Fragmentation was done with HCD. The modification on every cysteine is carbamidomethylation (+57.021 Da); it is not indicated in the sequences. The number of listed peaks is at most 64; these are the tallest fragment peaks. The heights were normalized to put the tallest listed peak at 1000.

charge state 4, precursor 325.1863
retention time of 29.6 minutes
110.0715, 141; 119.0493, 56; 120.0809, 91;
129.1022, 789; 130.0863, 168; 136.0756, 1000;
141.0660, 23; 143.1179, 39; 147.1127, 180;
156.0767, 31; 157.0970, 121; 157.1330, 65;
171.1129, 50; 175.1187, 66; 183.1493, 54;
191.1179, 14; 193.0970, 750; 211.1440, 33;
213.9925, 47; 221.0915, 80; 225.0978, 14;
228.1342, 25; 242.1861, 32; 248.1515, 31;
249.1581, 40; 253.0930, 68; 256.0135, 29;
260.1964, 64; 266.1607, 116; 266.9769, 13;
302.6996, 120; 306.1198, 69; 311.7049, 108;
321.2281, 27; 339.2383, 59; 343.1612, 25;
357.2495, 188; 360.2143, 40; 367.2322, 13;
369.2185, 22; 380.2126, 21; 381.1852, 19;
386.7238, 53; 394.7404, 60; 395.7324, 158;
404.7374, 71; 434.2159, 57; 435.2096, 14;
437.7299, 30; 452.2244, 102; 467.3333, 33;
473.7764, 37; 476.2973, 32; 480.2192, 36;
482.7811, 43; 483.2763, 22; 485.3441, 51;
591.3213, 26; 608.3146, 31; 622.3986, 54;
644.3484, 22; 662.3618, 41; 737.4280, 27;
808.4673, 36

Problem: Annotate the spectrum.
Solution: y1 +K (147.1127) | y2 +L (260.1964) | y3 +P (357.2495) | y4 +K (485.3441) | y5 +H (622.3986) | y5(2+) (311.7049) | y6 +D (737.4280) | y6(2+) (369.2185) | y7 +A (808.4673) | y7(2+) (404.7374) | y9(2+) +GV (482.7811) | b2 +GY (221.0915) | y1-H2O (129.1022) | y1-NH3 (130.0863) | y2-H2O (242.1861) | y3-H2O (339.2383) | y4-H2O (467.3333) | y6-H2O(2+) (360.2143) | y7-H2O(2+) (395.7324) | y9-H2O(2+) (473.7764) | a2 (193.0970) | int LG-CO (143.1179) | int GV (157.0970) | int LG (171.1129) | int PL-CO (183.1493) | int PL (211.1440) | int DH-CO (225.0978) | int GVA (228.1342) | int DH (253.0930) | int HK (266.1607) | int GVAD (343.1612) | int DHK (381.1852) | int ADHK (452.2244) | int HKPL (476.2973) | immonium H (110.0715) | immonium Y (136.0756)

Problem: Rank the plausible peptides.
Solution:
* GYLGVADHKPLK, 99%

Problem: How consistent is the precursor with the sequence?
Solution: Error in ppm: -2.3 (calculated m/z 325.1870).